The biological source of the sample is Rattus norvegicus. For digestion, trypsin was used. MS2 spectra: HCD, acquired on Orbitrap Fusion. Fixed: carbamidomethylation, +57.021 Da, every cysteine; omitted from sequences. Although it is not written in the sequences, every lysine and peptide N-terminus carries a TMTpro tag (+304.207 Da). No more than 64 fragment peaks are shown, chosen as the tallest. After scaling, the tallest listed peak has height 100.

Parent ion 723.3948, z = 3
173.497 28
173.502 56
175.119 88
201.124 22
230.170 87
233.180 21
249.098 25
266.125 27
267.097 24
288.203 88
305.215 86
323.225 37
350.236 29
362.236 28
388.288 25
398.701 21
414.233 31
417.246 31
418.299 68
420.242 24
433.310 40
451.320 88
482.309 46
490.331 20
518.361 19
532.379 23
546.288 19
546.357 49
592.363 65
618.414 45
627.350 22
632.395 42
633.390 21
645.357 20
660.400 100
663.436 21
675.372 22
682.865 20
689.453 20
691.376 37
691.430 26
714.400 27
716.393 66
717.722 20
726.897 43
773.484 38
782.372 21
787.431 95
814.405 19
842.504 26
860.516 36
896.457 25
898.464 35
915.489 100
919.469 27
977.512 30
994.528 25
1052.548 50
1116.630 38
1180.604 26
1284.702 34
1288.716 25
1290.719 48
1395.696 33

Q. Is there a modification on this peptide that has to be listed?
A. None.

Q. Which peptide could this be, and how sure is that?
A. LQNLSQQHQAAVEELR
Chance of being right: 99%

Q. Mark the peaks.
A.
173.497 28 ?
173.502 56 ?
175.119 88 y1
201.124 22 int. LS
230.170 87 ?
233.180 21 ?
249.098 25 ?
266.125 27 int. QH
267.097 24 ?
288.203 88 y2
305.215 86 tag ion
323.225 37 ?
350.236 29 ?
362.236 28 ?
388.288 25 ?
398.701 21 ?
414.233 31 ?
417.246 31 y3
418.299 68 b1
420.242 24 ?
433.310 40 ?
451.320 88 ?
482.309 46 ?
490.331 20 ?
518.361 19 a2
532.379 23 ?
546.288 19 y4
546.357 49 b2
592.363 65 ?
618.414 45 ?
627.350 22 b8 2+
632.395 42 ?
633.390 21 ?
645.357 20 y5
660.400 100 b3
663.436 21 ?
675.372 22 ?
682.865 20 b9-NH3 2+
689.453 20 ?
691.376 37 b9 2+
691.430 26 ?
714.400 27 ?
716.393 66 y6
717.722 20 parent-NH3 3+
726.897 43 b10 2+
773.484 38 b4
782.372 21 ?
787.431 95 y7
814.405 19 ?
842.504 26 b5-H2O
860.516 36 b5
896.457 25 ?
898.464 35 y8-NH3
915.489 100 y8
919.469 27 ?
977.512 30 ?
994.528 25 ?
1052.548 50 y9
1116.630 38 b7
1180.604 26 y10
1284.702 34 ?
1288.716 25 ?
1290.719 48 ?
1395.696 33 y12

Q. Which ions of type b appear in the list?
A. b1, b2, b3, b4, b5, b7, b8, b9 and b10.

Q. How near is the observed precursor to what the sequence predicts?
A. A theoretical m/z of 723.3963 puts the error at -2.0 ppm.

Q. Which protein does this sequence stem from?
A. Golgin subfamily A member 4 (Golga4, Q5U4E6), residues 677 to 692.